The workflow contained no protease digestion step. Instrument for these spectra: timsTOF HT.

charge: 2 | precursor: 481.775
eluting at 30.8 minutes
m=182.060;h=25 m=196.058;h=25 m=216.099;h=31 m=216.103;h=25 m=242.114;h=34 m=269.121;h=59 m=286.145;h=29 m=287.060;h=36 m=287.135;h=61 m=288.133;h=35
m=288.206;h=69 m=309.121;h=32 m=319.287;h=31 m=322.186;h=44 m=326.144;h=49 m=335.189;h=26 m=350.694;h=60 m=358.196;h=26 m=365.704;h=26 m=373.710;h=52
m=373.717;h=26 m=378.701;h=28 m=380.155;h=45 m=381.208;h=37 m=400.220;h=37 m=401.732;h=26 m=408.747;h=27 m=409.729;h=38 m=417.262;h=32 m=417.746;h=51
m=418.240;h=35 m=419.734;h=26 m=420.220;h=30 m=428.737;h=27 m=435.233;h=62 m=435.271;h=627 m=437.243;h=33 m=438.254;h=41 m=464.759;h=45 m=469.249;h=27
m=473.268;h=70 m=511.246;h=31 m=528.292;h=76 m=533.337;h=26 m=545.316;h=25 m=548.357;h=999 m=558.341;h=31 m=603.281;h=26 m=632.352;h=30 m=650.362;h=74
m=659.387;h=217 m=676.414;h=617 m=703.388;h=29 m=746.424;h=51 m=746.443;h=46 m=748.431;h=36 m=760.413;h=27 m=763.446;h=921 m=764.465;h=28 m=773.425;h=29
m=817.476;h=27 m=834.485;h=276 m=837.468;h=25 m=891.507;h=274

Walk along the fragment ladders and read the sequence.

From precursor m/z 481.775 and charge 2+, the neutral mass comes to 961.535 Da.

y series, C-terminal end first, starting from the mass of water plus a proton (19.018):
y2 288.206: +269.188 = a gap (could be L/I + R, in either order)
y3 435.271: +147.065 = F
y4 548.357: +113.086 = L/I
y5 676.414: +128.057 = Q
y6 763.446: +87.032 = S
y7 834.485: +71.039 = A
y8 891.507: +57.022 = G
End of the y ladder to MH+: 71.04 = A

Combined: AGASQLF<gap 269.188>. These steps give only the mass of each gap. Any L could be I.

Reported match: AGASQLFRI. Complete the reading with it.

The gap of 269.188 is RI, calculated 269.185.
The peptide's calculated mass is 961.535 Da.

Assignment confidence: 99%
Peak labels: 288.206 y2, 435.271 y3, 548.357 y4, 676.414 y5, 763.446 y6, 834.485 y7, 417.746 y7++, 891.507 y8, 287.135 b4, 417.262 y3-H2O, 659.387 y5-NH3, 746.424 y6-NH3, 373.710 y6-NH3++, 216.099 internal SQ, 400.220 internal ASQL, 545.316 internal QLFR